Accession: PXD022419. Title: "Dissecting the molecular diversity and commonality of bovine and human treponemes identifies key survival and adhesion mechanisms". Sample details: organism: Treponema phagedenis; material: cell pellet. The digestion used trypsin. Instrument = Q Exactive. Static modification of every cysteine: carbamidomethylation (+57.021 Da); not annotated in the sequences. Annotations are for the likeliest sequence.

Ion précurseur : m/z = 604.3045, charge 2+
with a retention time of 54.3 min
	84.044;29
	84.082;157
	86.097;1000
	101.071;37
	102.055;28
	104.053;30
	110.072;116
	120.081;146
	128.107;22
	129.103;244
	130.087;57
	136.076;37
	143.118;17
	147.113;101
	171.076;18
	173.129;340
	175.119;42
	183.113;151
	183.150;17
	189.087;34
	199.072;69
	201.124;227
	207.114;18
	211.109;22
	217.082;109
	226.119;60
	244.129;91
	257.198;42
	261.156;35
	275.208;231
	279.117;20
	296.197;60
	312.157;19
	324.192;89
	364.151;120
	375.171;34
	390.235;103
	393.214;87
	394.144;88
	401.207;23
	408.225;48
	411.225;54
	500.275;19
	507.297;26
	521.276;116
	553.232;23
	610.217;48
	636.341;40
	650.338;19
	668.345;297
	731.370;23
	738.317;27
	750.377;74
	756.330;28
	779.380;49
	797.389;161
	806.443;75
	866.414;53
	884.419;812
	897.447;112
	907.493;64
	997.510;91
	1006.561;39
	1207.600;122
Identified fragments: 147.113: y1+ +K, 275.208: y2+ +K, 390.235: y3+ +D, 521.276: y4+ +M, 668.345: y5+ +F, 797.389: y6+ +E, 884.419: y7+ +S, 997.510: y8+ +I, 211.109: b2+ +(-17.03)-QV, 324.192: b3+ +I, 411.225: b4+ +S, 129.103: y1-H2O+, 130.087: y1-NH3+, 257.198: y2-H2O+, 650.338: y5-H2O+, 779.380: y6-H2O+, 866.414: y7-H2O+, 393.214: b4-H2O+, 84.044: a1+, 183.113: a2+, 296.197: a3+, 1207.600: precursor+, 173.129: int(IS-CO), 189.087: int(SE-CO), 199.072: int(SE-H2O), 201.124: int(IS), 217.082: int(SE), 244.129: int(DK), 279.117: int(FM), 364.151: int(SEF), 375.171: int(MDK), 394.144: int(FMD), 84.082: immonium K-NH3, 86.097: immonium L/I, 101.071: immonium Q, 102.055: immonium E, 104.053: immonium M, 120.081: immonium F
Ranking:
1) (-17.03)-QVISEFMDKK (0.99)
Modifications: cyclisation to pyroglutamate on the N-terminus; Chemical formula: C54H86N12O17S; Precursor error: -0.8 ppm; Bonds covered: 8 of 9; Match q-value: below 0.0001; From protein: Cytidine deaminase (cdd, A0A0B7GU27); Residues: 96-105; Precursor neutral mass: 1206.594 Da; Stretches of unproven order: Q1-V2